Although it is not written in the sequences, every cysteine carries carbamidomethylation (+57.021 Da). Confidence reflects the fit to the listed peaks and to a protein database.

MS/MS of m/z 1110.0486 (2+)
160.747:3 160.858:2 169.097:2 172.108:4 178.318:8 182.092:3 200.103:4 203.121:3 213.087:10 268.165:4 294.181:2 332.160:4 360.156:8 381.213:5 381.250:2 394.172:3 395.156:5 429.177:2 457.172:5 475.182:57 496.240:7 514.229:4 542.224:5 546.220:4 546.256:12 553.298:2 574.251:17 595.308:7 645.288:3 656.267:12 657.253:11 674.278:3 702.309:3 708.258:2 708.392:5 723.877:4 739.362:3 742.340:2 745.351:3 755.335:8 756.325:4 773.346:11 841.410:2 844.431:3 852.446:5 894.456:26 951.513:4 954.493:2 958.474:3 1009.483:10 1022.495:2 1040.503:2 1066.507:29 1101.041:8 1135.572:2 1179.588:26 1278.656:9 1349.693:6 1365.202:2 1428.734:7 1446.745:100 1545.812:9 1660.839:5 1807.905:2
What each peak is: 169.097 (internal AP), 172.108 (a(2)+), 182.092 (b(2)-H2O+), 200.103 (b(2)+), 213.087 (internal PD), 268.165 (internal VPA), 294.181 (y(2)+), 360.156 (internal PDF), 381.213 (y(3)+), 381.250 (internal PAVL), 394.172 (b(4)-H2O+), 395.156 (b(4)-NH3+), 475.182 (internal PDFD), 496.240 (y(4)+), 542.224 (b(5)-NH3+), 553.298 (internal PAVLGN(deam)), 574.251 (internal PDFDV), 595.308 (y(5)+), 656.267 (b(6)-H2O+), 657.253 (b(6)-NH3+), 674.278 (b(6)+), 708.392 (y(6)+), 723.877 (y(14)++), 745.351 (a(7)+), 755.335 (b(7)-H2O+), 756.325 (b(7)-NH3+), 773.346 (b(7)+), 894.456 (y(8)+), 1009.483 (y(9)+), 1022.495 (b(10)-H2O+), 1040.503 (b(10)+), 1066.507 (y(10)+), 1101.041 (precursor-H2O++), 1135.572 (b(11)-H2O+), 1179.588 (y(11)+), 1278.656 (y(12)+), 1349.693 (y(13)+), 1428.734 (y(14)-H2O+), 1446.745 (y(14)+), 1545.812 (y(15)+), 1660.839 (y(16)+), 1807.905 (y(17)+)
Likeliest peptide: QAPDFDVPAVLGN(deam)GEIVDSFK (0.99)
PTMs: deamidation on N13
Formula: C100H151N23O34
Mass error: +1.5 ppm
Share of listed intensity explained: 85%
Cleavages seen: 16 of 20
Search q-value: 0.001
Order not shown by the fragments: Q1-A2, P3-D4, G14-E15, F20-K21

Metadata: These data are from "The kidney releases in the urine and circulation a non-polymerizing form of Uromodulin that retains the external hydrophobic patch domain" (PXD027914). Protein digestion was performed with trypsin. Fragmentation type: HCD.